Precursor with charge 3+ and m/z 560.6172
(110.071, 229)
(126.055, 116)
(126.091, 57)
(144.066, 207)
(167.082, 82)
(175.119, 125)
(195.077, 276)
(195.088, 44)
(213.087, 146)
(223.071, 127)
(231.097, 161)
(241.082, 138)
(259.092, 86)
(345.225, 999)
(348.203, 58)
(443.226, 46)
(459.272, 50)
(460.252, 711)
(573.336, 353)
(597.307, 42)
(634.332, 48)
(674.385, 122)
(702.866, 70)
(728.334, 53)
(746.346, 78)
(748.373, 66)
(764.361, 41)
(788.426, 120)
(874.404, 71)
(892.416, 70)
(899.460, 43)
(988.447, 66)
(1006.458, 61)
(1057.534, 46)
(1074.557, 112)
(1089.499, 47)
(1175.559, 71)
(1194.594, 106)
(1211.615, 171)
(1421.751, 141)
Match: RRM[+15.9949]HDLND[-18.0106]ALDGLR (very weak, 20%); or RRM[+15.9949]HD[-18.0106]LNDALDGLR (very weak, 20%)
These differ only in where the modification sits.
Observed mass: 1678.830 Da
Peaks accounted for (top candidate):
- 110.07: H immonium
- 175.12: y1
- 345.23: y3
- 573.34: y5
- 597.31: b4
- 1089.50: b9-18

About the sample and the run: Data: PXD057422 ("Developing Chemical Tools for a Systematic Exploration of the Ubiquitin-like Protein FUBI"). Biological source: Homo sapiens. Sample conditions: strain: HEK293T; material: cell lysate pulldown; extract: neutravidin affinity pulldown. Cleavage enzyme: trypsin. Acquired on Orbitrap Exploris 480. Fragment peaks have been charge-reduced to 1+ wherever their charge could be determined.